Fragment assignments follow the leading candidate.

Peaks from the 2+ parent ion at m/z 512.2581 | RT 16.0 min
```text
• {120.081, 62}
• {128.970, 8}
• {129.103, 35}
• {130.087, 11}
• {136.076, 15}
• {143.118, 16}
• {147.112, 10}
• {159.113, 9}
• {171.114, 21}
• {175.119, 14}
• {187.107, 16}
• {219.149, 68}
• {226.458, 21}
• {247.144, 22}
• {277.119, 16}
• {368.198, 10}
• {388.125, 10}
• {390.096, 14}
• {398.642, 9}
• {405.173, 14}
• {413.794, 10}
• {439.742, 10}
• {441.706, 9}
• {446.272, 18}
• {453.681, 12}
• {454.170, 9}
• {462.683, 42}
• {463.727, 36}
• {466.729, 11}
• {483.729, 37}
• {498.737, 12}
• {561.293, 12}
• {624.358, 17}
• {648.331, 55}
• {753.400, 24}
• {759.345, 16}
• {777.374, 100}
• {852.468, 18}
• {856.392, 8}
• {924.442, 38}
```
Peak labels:
120.08: F immonium
143.12: internal-VA-28
171.11: internal-VA
175.12: y1
219.15: a2
247.14: b2
277.12: internal-FE
446.27: y4
648.33: y6
777.37: y7
924.44: y8
Peptide call: VFESDTVAR, probability 99%
Elemental formula: C44H70N12O16; Monoisotopic mass: 1022.5033 Da; Precursor error: -1.6 ppm; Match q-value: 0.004; Neutral mass: 1022.502 Da

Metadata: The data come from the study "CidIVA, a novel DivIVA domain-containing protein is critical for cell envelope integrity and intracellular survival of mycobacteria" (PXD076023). Experimental condition: organism: Mycobacterium smegmatis; material: cell lysate immunoprecipitate; treatment: anti-FLAG pull-down; time: 12 h growth. The digesting enzyme was trypsin. Acquired on orbitrap with HCD.